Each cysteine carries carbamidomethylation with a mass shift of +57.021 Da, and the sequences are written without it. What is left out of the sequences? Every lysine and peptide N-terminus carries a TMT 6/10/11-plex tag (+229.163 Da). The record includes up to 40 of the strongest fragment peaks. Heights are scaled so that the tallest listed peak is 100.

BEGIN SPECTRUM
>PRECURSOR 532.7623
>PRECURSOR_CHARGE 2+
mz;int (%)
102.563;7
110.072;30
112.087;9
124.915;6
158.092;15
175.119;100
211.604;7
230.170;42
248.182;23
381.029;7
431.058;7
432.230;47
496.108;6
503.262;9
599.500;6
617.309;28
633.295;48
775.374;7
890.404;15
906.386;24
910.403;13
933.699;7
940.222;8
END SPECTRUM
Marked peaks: 175.119 (y1), 633.295 (y6), 432.230 (b2), 503.262 (b3), 617.309 (b4), 775.374 (b6), 890.404 (b7), 158.092 (y1-NH3), 112.087 (imm(R-NH3)), 230.170 (whole tag)
Candidates, best first:
1. SDANTGDR (confidence 0.98)
Chemical formula: C38[13C]4H70N13[15N]O18
Monoisotopic mass: 1063.5097 Da
Precursor error: +0.3 ppm
Intensity explained: 68%
Backbone bonds with an ion: 5 of 7
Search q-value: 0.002
Taxon: Homo sapiens
Precursor neutral mass: 1063.510 Da
Specificity: one end was not made by the enzyme
Residues the ladder does not order: S1-D2, T5-G6

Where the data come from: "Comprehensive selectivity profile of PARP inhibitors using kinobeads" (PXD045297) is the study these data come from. The material is from Homo sapiens. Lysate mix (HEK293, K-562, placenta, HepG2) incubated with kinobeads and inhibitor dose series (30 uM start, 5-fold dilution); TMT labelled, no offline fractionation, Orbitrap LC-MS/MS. Sample details: material: lysate mix of HEK293, K-562, HepG2 cells and placenta; method: kinobeads pull-down, TMT labelled. Protease for the digest: trypsin.